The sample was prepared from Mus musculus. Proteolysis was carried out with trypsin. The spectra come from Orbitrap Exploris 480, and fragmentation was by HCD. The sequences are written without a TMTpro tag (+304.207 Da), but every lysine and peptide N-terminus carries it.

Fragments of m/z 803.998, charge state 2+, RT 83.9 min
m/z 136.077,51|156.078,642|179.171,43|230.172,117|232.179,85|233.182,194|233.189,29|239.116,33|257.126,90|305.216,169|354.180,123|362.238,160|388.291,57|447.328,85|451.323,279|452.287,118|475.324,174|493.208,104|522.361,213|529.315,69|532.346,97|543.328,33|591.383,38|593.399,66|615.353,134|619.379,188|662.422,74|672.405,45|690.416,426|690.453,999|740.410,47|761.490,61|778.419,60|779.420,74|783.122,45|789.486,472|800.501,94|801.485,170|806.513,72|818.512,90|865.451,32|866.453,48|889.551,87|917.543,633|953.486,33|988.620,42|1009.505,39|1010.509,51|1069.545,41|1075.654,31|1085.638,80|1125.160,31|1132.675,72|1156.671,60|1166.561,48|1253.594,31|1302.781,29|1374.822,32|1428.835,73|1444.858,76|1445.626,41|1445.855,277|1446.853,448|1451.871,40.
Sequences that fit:
#1 GIGSAVQPAAK, 99%
Modifications: only the fixed ones | Share of listed intensity explained: 57% | Bond coverage: 10 of 10 | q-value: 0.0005 | From protein: BRCA2-interacting transcriptional repressor EMSY (Emsy, Q8BMB0) | Location: 604-614 | Taxon: Mus musculus | Neutral mass: 1605.981 Da
Identified fragments: 305.22 [intact tag] | 362.24 [b1] | 447.33 [a2] | 451.32 [y1] | 475.32 [b2] | 522.36 [y2] | 532.35 [b3] | 591.38 [a4] | 593.40 [y3] | 619.38 [b4] | 662.42 [a5] | 672.41 [b5-H2O] | 690.42 [b5] | 690.45 [y4] | 761.49 [a6] | 789.49 [b6] | 801.49 [y5-NH3] | 818.51 [y5] | 889.55 [a7] | 917.54 [b7] | 988.62 [y7] | 1075.65 [y8] | 1085.64 [b9] | 1132.68 [y9] | 1156.67 [b10]